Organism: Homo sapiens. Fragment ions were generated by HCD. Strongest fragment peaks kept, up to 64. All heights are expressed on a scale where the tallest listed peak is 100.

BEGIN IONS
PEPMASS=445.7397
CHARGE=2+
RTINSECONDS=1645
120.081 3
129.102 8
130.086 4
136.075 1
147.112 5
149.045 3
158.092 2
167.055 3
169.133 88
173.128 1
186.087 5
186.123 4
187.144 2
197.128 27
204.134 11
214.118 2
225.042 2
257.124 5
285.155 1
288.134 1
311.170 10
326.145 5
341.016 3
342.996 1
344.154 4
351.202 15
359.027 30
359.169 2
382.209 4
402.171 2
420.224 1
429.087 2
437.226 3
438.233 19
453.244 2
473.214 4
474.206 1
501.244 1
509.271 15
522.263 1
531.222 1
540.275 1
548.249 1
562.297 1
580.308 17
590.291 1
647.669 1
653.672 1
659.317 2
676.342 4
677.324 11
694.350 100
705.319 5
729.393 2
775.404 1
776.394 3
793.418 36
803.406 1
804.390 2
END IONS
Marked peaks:
- 120.08: imm. F
- 129.10: y1-H2O
- 130.09: y1-NH3
- 147.11: y1
- 158.09: internal NA-CO
- 169.13: a2
- 186.09: internal NA
- 186.12: y2-H2O
- 197.13: b2
- 204.13: y2
- 214.12: internal VN
- 257.12: internal NAA
- 285.16: internal VNA
- 311.17: b3
- 344.15: internal NAAS
- 351.20: y3
- 382.21: b4
- 420.22: y4-H2O
- 437.23: precursor-NH3++
- 438.23: y4
- 453.24: b5
- 509.27: y5
- 522.26: b6-H2O
- 540.28: b6
- 562.30: y6-H2O
- 580.31: y6
- 676.34: y7-H2O
- 677.32: y7-NH3
- 694.35: y7
- 775.40: y8-H2O
- 776.39: y8-NH3
- 793.42: y8
Best candidate: PVNAASFGK
Confidence in the match: 0.99
Modifications: none; Precursor mass error: -1.0 ppm; Precursor neutral mass: 889.465 Da; Order not shown by the fragments: none